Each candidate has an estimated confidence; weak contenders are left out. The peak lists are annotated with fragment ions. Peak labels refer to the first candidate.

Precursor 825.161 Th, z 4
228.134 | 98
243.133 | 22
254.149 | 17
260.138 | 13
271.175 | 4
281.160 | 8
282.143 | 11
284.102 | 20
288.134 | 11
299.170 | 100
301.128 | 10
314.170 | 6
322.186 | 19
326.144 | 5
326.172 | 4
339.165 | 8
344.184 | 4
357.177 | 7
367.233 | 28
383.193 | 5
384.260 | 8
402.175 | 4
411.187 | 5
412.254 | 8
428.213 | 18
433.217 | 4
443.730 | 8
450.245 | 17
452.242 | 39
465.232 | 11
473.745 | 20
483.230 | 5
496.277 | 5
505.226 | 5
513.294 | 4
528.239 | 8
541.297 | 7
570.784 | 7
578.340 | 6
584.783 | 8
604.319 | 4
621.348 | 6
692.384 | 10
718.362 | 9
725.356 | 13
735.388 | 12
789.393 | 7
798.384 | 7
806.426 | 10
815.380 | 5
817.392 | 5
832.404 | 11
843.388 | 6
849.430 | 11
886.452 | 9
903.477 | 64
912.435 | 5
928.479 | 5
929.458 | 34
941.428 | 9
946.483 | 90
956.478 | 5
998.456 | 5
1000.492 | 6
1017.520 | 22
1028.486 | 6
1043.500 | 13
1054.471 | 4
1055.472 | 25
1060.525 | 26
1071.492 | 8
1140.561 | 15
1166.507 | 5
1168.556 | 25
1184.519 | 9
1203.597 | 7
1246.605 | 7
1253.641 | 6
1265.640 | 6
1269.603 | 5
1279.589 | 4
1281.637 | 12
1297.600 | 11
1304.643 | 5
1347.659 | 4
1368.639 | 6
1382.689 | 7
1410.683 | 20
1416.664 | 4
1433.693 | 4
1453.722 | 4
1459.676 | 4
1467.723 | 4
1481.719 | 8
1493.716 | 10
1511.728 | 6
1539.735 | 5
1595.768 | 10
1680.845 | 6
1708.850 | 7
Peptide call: unidentified

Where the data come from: Proteolysis was carried out with trypsin. These are HCD spectra.